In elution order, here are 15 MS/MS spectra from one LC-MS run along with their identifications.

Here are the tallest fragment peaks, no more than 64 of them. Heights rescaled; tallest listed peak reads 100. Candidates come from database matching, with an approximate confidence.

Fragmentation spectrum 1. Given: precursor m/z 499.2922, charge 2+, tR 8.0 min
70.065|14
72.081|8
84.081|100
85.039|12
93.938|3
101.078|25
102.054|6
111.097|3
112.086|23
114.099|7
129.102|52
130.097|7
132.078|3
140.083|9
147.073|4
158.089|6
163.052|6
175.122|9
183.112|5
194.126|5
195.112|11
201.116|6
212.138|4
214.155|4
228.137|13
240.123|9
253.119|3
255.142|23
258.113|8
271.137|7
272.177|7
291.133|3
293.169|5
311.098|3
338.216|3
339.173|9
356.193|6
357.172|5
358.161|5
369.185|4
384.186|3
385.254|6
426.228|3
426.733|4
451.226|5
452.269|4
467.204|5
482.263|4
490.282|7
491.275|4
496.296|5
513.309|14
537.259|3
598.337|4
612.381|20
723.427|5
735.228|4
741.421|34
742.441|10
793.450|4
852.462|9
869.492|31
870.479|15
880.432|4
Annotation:
175.122 → y1 +R
272.177 → y2 +P
385.254 → y3 +L
513.309 → y4 +Q
612.381 → y5 +V
741.421 → y6 +E
869.492 → y7 +Q
158.089 → y1-17
255.142 → y2-17
496.296 → y4-17
723.427 → y6-18
852.462 → y7-17
426.228 → y7-18(2+)
426.733 → y7-17(2+)
369.185 → b3-17
490.282 → precursor-18(2+)
357.172 → int. QEV
70.065 → immonium P
72.081 → immonium V
84.081 → immonium K-17
102.054 → immonium E
112.086 → immonium R-17
Matches:
* KQEVQLPR, firm
Precursor error: -1.8 ppm; Intensity explained: 52%

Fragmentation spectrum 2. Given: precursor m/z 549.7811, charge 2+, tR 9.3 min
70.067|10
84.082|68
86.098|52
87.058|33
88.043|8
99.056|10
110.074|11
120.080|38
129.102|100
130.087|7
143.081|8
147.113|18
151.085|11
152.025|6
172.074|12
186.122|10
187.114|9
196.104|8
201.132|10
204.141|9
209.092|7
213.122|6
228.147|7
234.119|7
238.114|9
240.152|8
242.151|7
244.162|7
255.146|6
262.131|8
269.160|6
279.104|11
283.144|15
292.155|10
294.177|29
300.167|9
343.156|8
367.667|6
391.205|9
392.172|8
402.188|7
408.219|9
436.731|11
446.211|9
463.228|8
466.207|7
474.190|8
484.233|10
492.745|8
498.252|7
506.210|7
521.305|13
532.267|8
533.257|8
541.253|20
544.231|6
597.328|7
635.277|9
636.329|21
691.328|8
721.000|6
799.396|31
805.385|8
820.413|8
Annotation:
147.113 → y1 +K
294.177 → y2 +F
408.219 → y3 +N
521.305 → y4 +L
636.329 → y5 +D
799.396 → y6 +Y
492.745 → y8(2+) +GK
172.074 → b2 +NG
300.167 → b3 +K
463.228 → b4 +Y
691.328 → b6 +DL
805.385 → b7 +N
129.102 → y1-18
130.087 → y1-17
391.205 → y3-17
484.233 → y8-17(2+)
283.144 → b3-17
446.211 → b4-17
87.058 → a1
541.253 → precursor-17(2+)
186.122 → int. GK
343.156 → int. DLN
84.082 → immonium K-17
86.098 → immonium L/I
120.080 → immonium F
Matches:
* NGKYDLNFK, firm
Precursor error: -2.6 ppm; Intensity explained: 64%

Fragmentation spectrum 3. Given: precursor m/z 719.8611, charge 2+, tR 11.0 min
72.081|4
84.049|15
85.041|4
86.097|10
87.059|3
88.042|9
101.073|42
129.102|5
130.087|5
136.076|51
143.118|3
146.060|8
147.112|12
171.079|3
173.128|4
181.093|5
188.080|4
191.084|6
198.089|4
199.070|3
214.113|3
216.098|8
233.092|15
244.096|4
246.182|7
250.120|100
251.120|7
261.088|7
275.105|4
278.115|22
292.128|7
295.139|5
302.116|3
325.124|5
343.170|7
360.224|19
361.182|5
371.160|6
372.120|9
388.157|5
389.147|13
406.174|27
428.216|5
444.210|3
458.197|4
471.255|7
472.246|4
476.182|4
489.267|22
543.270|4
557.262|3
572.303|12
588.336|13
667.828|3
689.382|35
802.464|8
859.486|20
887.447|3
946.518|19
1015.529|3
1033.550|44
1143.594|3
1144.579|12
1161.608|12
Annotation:
147.112 → y1 +K
246.182 → y2 +V
360.224 → y3 +N
489.267 → y4 +E
588.336 → y5 +V
689.382 → y6 +T
802.464 → y7 +I
859.486 → y8 +G
946.518 → y9 +S
1033.550 → y10 +S
1161.608 → y11 +Q
278.115 → b2 +NY
406.174 → b3 +Q
129.102 → y1-18
130.087 → y1-17
471.255 → y4-18
472.246 → y4-17
1015.529 → y10-18
1143.594 → y11-18
1144.579 → y11-17
572.303 → y11-18(2+)
261.088 → b2-17
388.157 → b3-18
389.147 → b3-17
476.182 → b4-17
250.120 → a2
198.089 → int. QS-18
216.098 → int. QS
244.096 → int. EN
292.128 → int. YQ
444.210 → int. TVEN
72.081 → immonium V
86.097 → immonium L/I
101.073 → immonium Q
136.076 → immonium Y
251.120 → a2 13C
Matches:
* NYQSSGITVENVK, firm
Precursor error: -1.6 ppm; Intensity explained: 79%

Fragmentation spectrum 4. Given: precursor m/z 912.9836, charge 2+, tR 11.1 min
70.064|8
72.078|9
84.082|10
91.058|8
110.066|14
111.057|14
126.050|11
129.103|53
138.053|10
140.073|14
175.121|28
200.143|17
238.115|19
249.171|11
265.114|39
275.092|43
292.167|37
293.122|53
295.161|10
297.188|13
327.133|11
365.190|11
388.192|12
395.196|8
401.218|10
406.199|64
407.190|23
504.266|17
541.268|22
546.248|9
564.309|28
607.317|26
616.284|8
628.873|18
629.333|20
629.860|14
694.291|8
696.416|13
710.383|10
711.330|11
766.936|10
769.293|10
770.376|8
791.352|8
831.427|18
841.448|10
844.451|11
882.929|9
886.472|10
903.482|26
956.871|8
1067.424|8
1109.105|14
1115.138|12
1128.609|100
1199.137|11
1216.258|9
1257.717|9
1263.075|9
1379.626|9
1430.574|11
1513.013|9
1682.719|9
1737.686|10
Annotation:
175.121 → y1 +R
607.317 → y5
903.482 → y8 +PAK
1128.609 → y10 +PQ
628.873 → y11(2+) +K
710.383 → y12(2+) +Y
766.936 → y13(2+) +L
831.427 → y14(2+) +E
293.122 → b2 +YE
406.199 → b3 +L
886.472 → y8-17
275.092 → b2-18
388.192 → b3-18
265.114 → a2
200.143 → int. AK
292.167 → int. YK
297.188 → int. PAK
70.064 → immonium P
84.082 → immonium K-17
Matches:
* YELYKPQPAKPSTFR, firm
Precursor error: -2.4 ppm; Intensity explained: 48%

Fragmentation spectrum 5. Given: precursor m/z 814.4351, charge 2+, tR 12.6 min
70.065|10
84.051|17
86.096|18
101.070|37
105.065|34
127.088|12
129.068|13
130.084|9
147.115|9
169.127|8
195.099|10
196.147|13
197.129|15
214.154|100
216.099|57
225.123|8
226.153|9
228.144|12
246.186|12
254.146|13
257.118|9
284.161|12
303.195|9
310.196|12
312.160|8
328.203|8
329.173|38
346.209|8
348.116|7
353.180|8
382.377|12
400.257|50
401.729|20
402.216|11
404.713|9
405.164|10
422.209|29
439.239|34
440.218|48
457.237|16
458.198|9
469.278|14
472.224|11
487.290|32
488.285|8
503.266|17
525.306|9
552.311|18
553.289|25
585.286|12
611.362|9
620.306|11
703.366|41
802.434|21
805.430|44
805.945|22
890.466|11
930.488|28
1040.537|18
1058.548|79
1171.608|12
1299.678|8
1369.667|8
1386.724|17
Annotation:
147.115 → y1 +K
246.186 → y2 +V
303.195 → y3 +G
400.257 → y4 +P
487.290 → y5 +S
703.366 → y7 +TD
802.434 → y8 +V
401.729 → y8(2+)
930.488 → y9 +Q
1058.548 → y10 +Q
1171.608 → y11 +I
1299.678 → y12 +Q
1386.724 → y13 +S
329.173 → b3 +QIS
457.237 → b4 +Q
130.084 → y1-17
469.278 → y5-18
585.286 → y6-17
1040.537 → y10-18
1369.667 → y13-17
225.123 → b2-17
312.160 → b3-17
439.239 → b4-18
440.218 → b4-17
552.311 → b5-18
553.289 → b5-17
101.070 → a1
214.154 → a2
805.430 → precursor-18(2+)
805.945 → precursor-17(2+)
216.099 → int. SQ
254.146 → int. PGV
70.065 → immonium P
86.096 → immonium L/I
488.285 → y5 13C
Matches:
* QISQIQQVTDSPGVK, firm
Precursor error: -1.3 ppm; Intensity explained: 72%

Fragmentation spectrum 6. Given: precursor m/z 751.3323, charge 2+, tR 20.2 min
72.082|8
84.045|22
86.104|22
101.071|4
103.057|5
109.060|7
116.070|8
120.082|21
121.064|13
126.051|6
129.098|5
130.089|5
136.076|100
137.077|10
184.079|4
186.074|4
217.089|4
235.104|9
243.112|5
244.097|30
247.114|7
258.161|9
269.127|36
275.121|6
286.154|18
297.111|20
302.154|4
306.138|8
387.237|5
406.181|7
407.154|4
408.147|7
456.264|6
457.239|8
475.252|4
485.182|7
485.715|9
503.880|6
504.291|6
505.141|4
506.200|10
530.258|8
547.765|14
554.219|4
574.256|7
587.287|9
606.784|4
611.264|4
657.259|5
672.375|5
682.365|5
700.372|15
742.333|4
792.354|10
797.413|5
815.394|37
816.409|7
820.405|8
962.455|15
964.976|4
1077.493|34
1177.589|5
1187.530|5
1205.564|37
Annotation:
297.111 → y2 +YD
286.154 → b2 +ER
587.287 → b5 +PGF
700.372 → b6 +I
815.394 → b7 +D
962.455 → b8 +F
1077.493 → b9 +D
1205.564 → b10 +Q
407.154 → y3-18
408.147 → y3-17
269.127 → b2-17
682.365 → b6-18
797.413 → b7-18
530.258 → b9-18(2+)
1187.530 → b10-18
258.161 → a2
672.375 → a6
742.333 → precursor-18(2+)
554.219 → int. FDQY
84.045 → immonium E-18
101.071 → immonium Q
120.082 → immonium F
136.076 → immonium Y
137.077 → immonium Y 13C
816.409 → b7 13C
Matches:
* ERPGFIDFDQYD, firm
Precursor error: -1.4 ppm; Intensity explained: 60%

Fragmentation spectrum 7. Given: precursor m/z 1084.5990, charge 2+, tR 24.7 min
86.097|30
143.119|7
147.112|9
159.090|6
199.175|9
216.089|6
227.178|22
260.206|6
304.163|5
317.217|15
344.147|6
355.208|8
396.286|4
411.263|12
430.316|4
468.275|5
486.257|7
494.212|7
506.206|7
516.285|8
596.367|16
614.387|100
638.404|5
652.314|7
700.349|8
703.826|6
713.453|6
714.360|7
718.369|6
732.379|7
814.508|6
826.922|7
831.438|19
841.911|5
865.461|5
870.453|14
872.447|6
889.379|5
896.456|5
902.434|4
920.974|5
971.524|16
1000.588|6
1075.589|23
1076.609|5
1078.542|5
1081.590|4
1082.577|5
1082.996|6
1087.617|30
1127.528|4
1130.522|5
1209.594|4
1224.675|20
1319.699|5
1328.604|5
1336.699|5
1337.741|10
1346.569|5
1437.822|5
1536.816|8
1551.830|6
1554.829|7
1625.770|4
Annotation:
147.112 → y1 +K
260.206 → y2 +I
317.217 → y3 +G
430.316 → y4 +L
614.387 → y6 +PS
713.453 → y7 +V
814.508 → y8 +T
1000.588 → y9 +W
1087.617 → y10 +S
1224.675 → y11 +H
1337.741 → y12 +I
1551.830 → y14 +DV
826.922 → y15(2+) +T
870.453 → y16(2+) +S
920.974 → y17(2+) +T
971.524 → y18(2+) +T
227.178 → b2 +LI
516.285 → b5 +TTS
732.379 → b7 +TD
831.438 → b8 +V
1081.590 → b10 +IH
1554.829 → b14
596.367 → y6-18
1319.699 → y12-18
411.263 → b4-18
714.360 → b7-18
1336.699 → b12-18
1536.816 → b14-18
199.175 → a2
1075.589 → precursor-18(2+)
468.275 → int. PSLGI
86.097 → immonium L/I
159.090 → immonium W
1082.577 → b10 13C
Matches:
* LITTSTDVIHSWTVPSLGIK, firm
Precursor error: -2.5 ppm; Intensity explained: 74%

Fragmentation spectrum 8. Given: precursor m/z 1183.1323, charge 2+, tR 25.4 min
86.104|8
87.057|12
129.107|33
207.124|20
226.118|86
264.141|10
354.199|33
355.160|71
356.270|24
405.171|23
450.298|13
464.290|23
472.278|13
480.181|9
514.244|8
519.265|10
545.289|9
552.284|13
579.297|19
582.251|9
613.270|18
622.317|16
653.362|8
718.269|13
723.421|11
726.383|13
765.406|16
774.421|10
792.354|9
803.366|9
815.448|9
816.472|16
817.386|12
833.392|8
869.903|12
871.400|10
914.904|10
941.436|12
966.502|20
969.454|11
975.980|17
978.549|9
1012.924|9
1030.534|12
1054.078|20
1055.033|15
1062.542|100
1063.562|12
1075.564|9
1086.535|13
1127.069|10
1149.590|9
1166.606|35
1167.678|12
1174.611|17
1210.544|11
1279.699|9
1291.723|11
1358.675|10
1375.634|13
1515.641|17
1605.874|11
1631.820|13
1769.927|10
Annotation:
464.290 → y4
765.406 → y7 +LGM
966.502 → y9 +SN
1166.606 → y11 +TV
1279.699 → y12 +I
1769.927 → y17
1062.542 → y20(2+) +PQE
1086.535 → b10
1149.590 → y11-17
1605.874 → y16-17
941.436 → y18-17(2+)
579.297 → b5-17
726.383 → b6-17
1174.611 → precursor-17(2+)
355.160 → int. PQE
405.171 → int. QEF
87.057 → immonium N
Matches:
* LKPQEFQGGTITVSNLGMFGIK, good
Precursor error: -0.5 ppm; Intensity explained: 38%

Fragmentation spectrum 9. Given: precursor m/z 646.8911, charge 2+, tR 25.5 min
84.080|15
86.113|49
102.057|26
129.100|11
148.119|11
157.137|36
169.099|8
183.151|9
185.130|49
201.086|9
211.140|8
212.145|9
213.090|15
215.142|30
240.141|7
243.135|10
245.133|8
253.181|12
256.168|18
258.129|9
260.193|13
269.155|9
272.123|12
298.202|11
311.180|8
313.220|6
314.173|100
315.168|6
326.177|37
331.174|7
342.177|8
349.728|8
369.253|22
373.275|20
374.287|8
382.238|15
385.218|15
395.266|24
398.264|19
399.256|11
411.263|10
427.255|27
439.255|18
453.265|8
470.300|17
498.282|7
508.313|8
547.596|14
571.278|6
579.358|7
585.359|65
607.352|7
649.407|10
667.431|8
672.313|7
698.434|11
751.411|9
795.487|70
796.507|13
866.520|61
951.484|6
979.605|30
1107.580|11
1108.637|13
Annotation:
260.193 → y2 +LK
373.275 → y3 +I
585.359 → y5 +PD
698.434 → y6 +L
349.728 → y6(2+)
795.487 → y7 +P
398.264 → y7(2+)
866.520 → y8 +A
979.605 → y9 +L
1108.637 → y10 +E
185.130 → b2 +LA
314.173 → b3 +E
427.255 → b4 +L
498.282 → b5 +A
129.100 → y1-18
470.300 → y4-18
157.137 → a2
399.256 → a4
201.086 → int. AE
211.140 → int. PL
243.135 → int. EL
395.266 → int. LAPL
439.255 → int. LPDI
84.080 → immonium K-17
102.057 → immonium E
Matches:
* LAELAPLPDILK, firm
Precursor error: -5.8 ppm; Intensity explained: 59%

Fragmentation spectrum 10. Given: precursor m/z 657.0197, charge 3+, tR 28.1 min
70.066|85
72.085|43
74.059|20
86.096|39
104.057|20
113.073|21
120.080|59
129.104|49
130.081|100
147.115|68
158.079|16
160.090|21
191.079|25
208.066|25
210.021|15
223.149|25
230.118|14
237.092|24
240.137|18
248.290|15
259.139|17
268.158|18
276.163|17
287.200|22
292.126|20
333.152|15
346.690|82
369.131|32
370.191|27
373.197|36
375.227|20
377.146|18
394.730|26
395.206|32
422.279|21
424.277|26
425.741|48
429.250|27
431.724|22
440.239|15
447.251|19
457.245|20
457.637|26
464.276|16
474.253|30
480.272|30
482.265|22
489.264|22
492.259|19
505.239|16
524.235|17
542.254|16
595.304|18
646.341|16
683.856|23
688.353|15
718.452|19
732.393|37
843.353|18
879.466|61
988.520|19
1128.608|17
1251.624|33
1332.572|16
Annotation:
147.115 → y1 +K
74.059 → y1(2+)
276.163 → y2 +E
375.227 → y3 +V
489.264 → y4 +N
732.393 → y7 +SGV
879.466 → y8 +F
440.239 → y8(2+)
1251.624 → y11 +SWV
268.158 → b3 +LPG
718.452 → b7
129.104 → y1-18
130.081 → y1-17
259.139 → y2-17
431.724 → y8-17(2+)
395.206 → int. GISH
492.259 → int. PGISH
70.066 → immonium P
86.096 → immonium L/I
120.080 → immonium F
Matches:
* LPGISHLSWVFSGVNVEK, good
Precursor error: -4.9 ppm; Intensity explained: 42%

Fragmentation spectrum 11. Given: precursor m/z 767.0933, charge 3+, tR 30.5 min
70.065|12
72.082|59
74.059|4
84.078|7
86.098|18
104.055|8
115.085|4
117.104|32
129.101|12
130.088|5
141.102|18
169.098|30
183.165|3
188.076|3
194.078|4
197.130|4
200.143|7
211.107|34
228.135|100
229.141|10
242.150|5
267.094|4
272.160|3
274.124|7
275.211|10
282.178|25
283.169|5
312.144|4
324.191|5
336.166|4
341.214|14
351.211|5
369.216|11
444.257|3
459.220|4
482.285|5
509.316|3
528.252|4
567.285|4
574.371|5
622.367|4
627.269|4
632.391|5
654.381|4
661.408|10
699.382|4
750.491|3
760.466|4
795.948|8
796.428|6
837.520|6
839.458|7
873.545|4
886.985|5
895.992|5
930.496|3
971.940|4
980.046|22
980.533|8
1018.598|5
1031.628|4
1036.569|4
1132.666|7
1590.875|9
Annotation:
74.059 → y1(2+) +K
275.211 → y2 +K
574.371 → y4 +WL
661.408 → y5 +S
760.466 → y6 +V
873.545 → y7 +I
1031.628 → y9 +GT
1132.666 → y10 +T
1590.875 → y14
795.948 → y14(2+)
839.458 → y15(2+) +S
895.992 → y16(2+) +L
980.046 → y18(2+) +PA
1036.569 → y19(2+) +L
228.135 → b2 +VQ
341.214 → b3 +L
509.316 → b5 +PA
129.101 → y1-18
130.088 → y1-17
622.367 → y11-18(2+)
886.985 → y16-18(2+)
211.107 → b2-17
324.191 → b3-17
200.143 → a2
141.102 → int. PA-28
169.098 → int. PA
242.150 → int. QL
272.160 → int. ALS
274.124 → int. SW
282.178 → int. LPA
369.216 → int. PALS
70.065 → immonium P
72.082 → immonium V
84.078 → immonium K-17
86.098 → immonium L/I
104.055 → immonium M
229.141 → b2 13C
980.533 → y18(2+) 13C
Matches:
* VQLPALSPTMETGTIVSWLKK, firm
Precursor error: -3.3 ppm; Intensity explained: 79%

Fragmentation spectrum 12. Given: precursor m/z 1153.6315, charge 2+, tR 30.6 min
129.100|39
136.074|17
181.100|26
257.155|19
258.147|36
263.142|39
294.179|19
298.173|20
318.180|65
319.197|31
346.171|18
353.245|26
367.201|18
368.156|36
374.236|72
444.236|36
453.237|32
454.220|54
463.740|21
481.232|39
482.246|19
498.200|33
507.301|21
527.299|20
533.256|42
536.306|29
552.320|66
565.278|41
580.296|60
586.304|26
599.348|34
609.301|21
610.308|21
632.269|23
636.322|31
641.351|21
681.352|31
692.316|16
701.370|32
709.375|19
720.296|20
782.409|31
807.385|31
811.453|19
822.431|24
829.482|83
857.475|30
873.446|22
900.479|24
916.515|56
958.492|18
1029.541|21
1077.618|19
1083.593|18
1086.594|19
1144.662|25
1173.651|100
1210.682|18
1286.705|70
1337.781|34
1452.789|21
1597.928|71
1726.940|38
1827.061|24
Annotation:
374.236 → y3 +VQK
829.482 → y8
916.515 → y9 +S
1086.594 → y11 +GL
1173.651 → y12 +S
1286.705 → y13 +I
1597.928 → y16 +PTL
1726.940 → y17 +E
318.180 → b3 +LGF
481.232 → b4 +Y
580.296 → b5 +V
709.375 → b6 +E
129.100 → y1-18
257.155 → y2-18
258.147 → y2-17
527.299 → y5-17
811.453 → y8-18
552.320 → a5
681.352 → a6
1144.662 → precursor-18(2+)
298.173 → int. LSP
368.156 → int. GFY
136.074 → immonium Y
Matches:
* LGFYVEPTLISGLSPSTGIVQK, good
Precursor error: -3.7 ppm; Intensity explained: 48%

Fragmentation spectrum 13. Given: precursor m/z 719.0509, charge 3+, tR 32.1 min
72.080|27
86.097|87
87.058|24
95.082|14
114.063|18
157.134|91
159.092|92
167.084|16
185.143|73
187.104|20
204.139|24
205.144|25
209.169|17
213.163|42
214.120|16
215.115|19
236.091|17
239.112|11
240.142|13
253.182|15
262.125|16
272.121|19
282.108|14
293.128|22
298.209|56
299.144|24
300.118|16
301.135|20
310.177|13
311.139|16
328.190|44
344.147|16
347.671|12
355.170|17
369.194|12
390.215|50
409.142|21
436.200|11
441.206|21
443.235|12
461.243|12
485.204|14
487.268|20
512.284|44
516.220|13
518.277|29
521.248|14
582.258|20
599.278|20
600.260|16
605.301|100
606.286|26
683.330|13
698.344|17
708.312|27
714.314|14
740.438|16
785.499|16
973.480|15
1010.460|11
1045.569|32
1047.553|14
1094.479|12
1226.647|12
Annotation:
204.139 → y2 +GK
390.215 → y3 +W
461.243 → y4 +A
518.277 → y5 +G
605.301 → y6 +S
1045.569 → y10
298.209 → b3 +AIL
740.438 → b7
187.104 → y2-17
157.134 → a2
272.121 → int. PSS
282.108 → int. DPS-18
300.118 → int. DPS
328.190 → int. LVD
344.147 → int. DLD
441.206 → int. DLDP
599.278 → int. PSSVNN
72.080 → immonium V
86.097 → immonium L/I
87.058 → immonium N
159.092 → immonium W
Matches:
* AILVDLDPSSVNNVLSGAWGK, good
Precursor error: -0.6 ppm; Intensity explained: 50%

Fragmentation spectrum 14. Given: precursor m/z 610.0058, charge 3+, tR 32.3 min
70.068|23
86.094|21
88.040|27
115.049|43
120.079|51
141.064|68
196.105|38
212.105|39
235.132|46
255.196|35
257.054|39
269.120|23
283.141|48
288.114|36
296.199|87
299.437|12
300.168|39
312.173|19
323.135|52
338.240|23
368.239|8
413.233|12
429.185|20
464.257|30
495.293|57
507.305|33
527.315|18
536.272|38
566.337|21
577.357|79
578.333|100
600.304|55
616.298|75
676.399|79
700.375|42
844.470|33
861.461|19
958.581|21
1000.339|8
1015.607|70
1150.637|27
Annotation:
464.257 → y4
577.357 → y5 +L
676.399 → y6 +V
861.461 → y8 +NA
958.581 → y9 +P
1015.607 → y10 +G
700.375 → b6
844.470 → y8-17
283.141 → int. PNA
495.293 → int. PNAVL
566.337 → int. PNAVLA
70.068 → immonium P
86.094 → immonium L/I
120.079 → immonium F
Matches:
* ITGEIWLGPNAVLAFAR, good
Precursor error: -4.8 ppm; Intensity explained: 37%

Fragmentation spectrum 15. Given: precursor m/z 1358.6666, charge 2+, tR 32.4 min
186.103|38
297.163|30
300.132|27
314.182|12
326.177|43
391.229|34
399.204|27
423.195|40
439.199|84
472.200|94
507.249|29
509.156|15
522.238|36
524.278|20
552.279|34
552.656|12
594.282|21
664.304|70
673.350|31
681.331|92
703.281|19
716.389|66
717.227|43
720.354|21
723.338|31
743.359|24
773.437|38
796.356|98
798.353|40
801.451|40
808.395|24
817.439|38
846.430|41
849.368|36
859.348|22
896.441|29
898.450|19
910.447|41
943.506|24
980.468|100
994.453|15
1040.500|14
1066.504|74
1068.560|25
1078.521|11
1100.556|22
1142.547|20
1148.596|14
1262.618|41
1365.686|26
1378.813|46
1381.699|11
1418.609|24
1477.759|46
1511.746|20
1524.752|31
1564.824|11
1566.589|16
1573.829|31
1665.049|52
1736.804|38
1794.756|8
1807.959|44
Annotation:
391.229 → y3 +IMK
716.389 → y6 +PID
817.439 → y7 +T
1477.759 → y13
1564.824 → y14 +S
1807.959 → y17 +AAT
439.199 → b5
552.279 → b6 +I
681.331 → b7 +E
796.356 → b8 +D
980.468 → b10 +IA
1736.804 → b18
664.304 → b7-17
524.278 → a6
326.177 → int. PID
472.200 → int. NIED
Matches:
* (pyro)-QGGVNIEDIAATSPEAISYTPIDIMK, good
Precursor error: -4.7 ppm; Intensity explained: 41%

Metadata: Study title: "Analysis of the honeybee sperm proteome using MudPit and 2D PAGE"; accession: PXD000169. Origin (species): Apis mellifera. Recorded for this sample: material: sperm; time: adult male, 2-3 weeks after emergence; method: MudPIT, strong cation exchange then C18, Agilent QTOF. Digest: trypsin.